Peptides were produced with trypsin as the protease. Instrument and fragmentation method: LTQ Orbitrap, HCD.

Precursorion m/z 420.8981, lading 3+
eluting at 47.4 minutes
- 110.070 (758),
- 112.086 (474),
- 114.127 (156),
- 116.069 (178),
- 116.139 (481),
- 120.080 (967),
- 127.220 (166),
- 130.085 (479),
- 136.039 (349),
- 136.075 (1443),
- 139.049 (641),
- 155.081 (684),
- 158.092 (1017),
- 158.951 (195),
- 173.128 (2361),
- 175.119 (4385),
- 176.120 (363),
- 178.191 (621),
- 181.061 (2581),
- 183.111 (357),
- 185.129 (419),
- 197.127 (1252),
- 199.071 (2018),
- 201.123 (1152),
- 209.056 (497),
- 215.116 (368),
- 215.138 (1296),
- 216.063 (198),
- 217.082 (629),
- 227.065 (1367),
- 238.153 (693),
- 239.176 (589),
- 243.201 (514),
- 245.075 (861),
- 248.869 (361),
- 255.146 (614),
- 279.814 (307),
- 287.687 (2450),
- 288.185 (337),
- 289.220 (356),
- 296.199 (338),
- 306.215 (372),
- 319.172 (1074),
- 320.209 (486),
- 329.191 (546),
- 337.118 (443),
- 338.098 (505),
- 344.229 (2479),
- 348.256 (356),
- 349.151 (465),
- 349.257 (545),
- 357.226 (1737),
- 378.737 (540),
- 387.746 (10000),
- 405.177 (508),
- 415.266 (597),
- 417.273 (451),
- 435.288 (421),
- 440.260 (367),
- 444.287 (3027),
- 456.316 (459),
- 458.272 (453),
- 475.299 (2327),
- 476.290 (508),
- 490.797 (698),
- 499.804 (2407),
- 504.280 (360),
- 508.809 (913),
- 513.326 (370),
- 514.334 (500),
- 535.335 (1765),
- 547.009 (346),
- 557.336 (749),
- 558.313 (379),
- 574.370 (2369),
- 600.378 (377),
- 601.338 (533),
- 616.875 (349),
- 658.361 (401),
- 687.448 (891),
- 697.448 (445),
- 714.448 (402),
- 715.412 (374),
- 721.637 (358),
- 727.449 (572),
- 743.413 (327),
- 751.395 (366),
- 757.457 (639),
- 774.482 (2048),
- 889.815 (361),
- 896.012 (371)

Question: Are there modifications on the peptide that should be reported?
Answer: Affirmative: dimethylation on K8.

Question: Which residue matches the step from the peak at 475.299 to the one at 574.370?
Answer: The match is valine (V): gap 99.071, residue mass 99.068.

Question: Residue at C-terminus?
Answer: R, that is, arginine.

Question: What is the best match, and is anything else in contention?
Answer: EDELSLVK[Dimethyl]GSR, probability 0.90

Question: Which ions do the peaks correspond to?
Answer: y1 175.12, y3 319.17, y4 475.30, y4++ 238.15, y5 574.37, y5++ 287.69, y6 687.45, y6++ 344.23, y7 774.48, y7++ 387.75, y8++ 444.29, y9++ 508.81, b2 245.08, y1-NH3 158.09, y4-NH3 458.27, y5-NH3 557.34, y7-NH3 757.46, y7-H2O++ 378.74, y9-H2O++ 499.80, b2-H2O 227.07, a2 217.08, int LS-CO 173.13, int LS-H2O 183.11, int LS 201.12, int SLVK[Dimethyl] 456.32, Imm-R-NH3 112.09, y1 13C 176.12